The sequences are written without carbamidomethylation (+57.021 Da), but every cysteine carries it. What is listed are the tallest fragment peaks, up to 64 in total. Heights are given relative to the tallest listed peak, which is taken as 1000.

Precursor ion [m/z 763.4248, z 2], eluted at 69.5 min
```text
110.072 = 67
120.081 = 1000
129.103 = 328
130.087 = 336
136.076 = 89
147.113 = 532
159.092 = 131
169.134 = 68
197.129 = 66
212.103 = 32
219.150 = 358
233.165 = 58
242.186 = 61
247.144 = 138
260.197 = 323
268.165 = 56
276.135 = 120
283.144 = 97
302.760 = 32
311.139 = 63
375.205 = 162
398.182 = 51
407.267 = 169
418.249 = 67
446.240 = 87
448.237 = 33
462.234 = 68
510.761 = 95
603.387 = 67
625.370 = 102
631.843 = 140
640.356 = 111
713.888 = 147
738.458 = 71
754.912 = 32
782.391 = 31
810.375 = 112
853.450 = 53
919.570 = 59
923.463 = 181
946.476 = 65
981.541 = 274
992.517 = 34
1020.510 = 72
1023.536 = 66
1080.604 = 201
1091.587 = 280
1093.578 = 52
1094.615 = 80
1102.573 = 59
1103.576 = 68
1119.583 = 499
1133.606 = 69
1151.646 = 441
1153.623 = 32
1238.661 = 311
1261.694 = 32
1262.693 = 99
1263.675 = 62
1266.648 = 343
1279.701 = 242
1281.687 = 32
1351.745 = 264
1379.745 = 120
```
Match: VFQAVNELPVFLK with a sodium ion in place of a proton (+21.982 Da) (unlocalised), 90%
Protein: Cytochrome c oxidase subunit 7A-like 2, isoform A (COX7AL2, Q6IHY5)
Position in protein: 13-25
Assigned peaks: imm F at 120.08 | y1-H2O at 129.10 | y1-NH3 at 130.09 | y1 at 147.11 | internal PV-CO at 169.13 | internal PV at 197.13 | a2 at 219.15 | y2-H2O at 242.19 | b2 at 247.14 | y2 at 260.20 | internal FQ at 276.14 | b3 at 375.21 | y3 at 407.27 | b4 at 446.24 | y5 at 603.39 | y11-NH3++ at 631.84 | y11++ at 640.36 | y12++ at 713.89 | precursor-NH3++ at 754.91 | b7 at 810.38 | b8 at 923.46 | y8 at 981.54 | a9 at 992.52 | b9 at 1020.51 | y9 at 1080.60 | a10 at 1091.59 | b10 at 1119.58 | y10 at 1151.65 | a11 at 1238.66 | y11-H2O at 1261.69 | y11-NH3 at 1262.69 | b11 at 1266.65 | y11 at 1279.70 | a12 at 1351.75 | b12 at 1379.75

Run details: This sample is of Drosophila melanogaster origin. The sample: material: flight muscle. The protease here was trypsin. Mass spectrometer Q Exactive HF, fragmentation HCD.